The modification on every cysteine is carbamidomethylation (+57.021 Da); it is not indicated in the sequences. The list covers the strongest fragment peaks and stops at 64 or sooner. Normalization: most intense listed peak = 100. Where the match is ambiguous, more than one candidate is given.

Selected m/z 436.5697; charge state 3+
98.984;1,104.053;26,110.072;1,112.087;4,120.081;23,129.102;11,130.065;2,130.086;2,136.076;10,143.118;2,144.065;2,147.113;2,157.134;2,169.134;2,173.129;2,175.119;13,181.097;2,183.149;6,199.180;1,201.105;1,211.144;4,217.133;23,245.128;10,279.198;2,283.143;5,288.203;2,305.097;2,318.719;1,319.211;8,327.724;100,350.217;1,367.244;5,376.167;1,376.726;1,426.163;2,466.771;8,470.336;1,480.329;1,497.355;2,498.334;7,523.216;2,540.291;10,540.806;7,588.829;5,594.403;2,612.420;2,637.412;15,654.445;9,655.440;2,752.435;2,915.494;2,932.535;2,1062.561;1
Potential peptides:
1) MPFYDPLRLR - firm
Molecular formula: C61H94N16O14S
Theoretical neutral mass: 1306.6856 Da
Error: +1.3 ppm
Bond coverage: 6 of 9
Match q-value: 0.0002
Neutral mass: 1306.687 Da
Order not fixed by the main ion series: P2-F3, Y4-D5, L7-R8
Ion assignments: 104.053 (imm. M), 112.087 (imm. R-NH3), 120.081 (imm. F), 136.076 (imm. Y), 175.119 (y1), 183.149 (internal PL-CO), 201.105 (a2), 211.144 (internal PL), 217.133 (internal PF-CO), 245.128 (internal PF), 279.198 (y4²⁺), 288.203 (y2), 319.211 (y5-NH3²⁺), 327.724 (y5²⁺), 367.244 (internal PLR), 376.167 (b3), 376.726 (y6-NH3²⁺), 426.163 (internal FYD), 466.771 (y7²⁺), 480.329 (internal PLRL), 523.216 (internal PFYD), 588.829 (y9²⁺), 637.412 (y5-NH3), 654.445 (y5), 752.435 (y6-NH3), 915.494 (y7-NH3), 932.535 (y7), 1062.561 (y8-NH3)

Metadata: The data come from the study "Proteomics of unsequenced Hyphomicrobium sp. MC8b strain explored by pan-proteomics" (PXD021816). Species of origin: Hyphomicrobium sp. MC8b. The sample: strain: MC8b; material: cells; medium: mineral minimal medium; time: exponential phase; genome: PRJEB40967. Enzyme used for proteolysis: trypsin. The spectra were recorded on Q Exactive HF.